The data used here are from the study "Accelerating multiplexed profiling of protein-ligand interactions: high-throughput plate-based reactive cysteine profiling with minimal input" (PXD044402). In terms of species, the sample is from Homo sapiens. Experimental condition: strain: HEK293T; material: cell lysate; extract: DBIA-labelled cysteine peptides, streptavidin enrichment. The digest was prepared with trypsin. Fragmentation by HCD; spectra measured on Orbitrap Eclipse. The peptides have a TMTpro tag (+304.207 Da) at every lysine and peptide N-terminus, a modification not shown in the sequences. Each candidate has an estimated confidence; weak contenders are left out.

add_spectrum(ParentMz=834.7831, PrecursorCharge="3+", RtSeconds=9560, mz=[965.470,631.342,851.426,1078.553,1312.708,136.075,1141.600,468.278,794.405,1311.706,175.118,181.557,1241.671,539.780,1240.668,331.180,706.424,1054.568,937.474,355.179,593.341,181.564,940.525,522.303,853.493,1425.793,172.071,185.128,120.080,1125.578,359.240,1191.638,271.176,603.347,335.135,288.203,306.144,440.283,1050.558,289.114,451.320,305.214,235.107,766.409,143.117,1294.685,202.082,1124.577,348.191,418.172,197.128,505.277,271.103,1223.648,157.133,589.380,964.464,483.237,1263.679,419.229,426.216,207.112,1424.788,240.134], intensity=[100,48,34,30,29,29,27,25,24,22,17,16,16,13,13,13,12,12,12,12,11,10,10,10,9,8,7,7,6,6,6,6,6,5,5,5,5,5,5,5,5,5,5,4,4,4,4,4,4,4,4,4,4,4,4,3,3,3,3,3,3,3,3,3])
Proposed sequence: YYYGNLIAVSNSFLAYAIR
P(correct): 99%
Mods: only the fixed ones; Theoretical neutral mass: 2501.3279 Da; Species: Homo sapiens; Neutral mass: 2501.327 Da
Peak labels:
y1 175.118
y2 288.203
y3 359.240
y4 522.303
y5 593.341
y6 706.424
y7 853.493
y8 940.525
y9 1054.568
y10 1141.600
y11 1240.668
y12 1311.706
y13 1424.788
b1 468.278
b2 631.342
b3 794.405
b4 851.426
b5 965.470
b6 1078.553
b7 1191.638
y2-NH3 271.176
y4-NH3 505.277
y10-NH3 1124.577
y11-NH3 1223.648
y12-NH3 1294.685
a1 440.283
a2 603.347
a3 766.409
a5 937.474
a6 1050.558
int(IA-CO) 157.133
int(GN) 172.071
int(IA) 185.128
int(SN) 202.082
int(SF-CO) 207.112
int(SF) 235.107
int(SNS-H2O) 271.103
int(SNS) 289.114
int(AYA) 306.144
int(YGN) 335.135
int(SFL) 348.191
int(SFLA) 419.229
immonium F 120.080
immonium Y 136.075
tag ion 305.214
y11 isotope 1241.671
y12 isotope 1312.708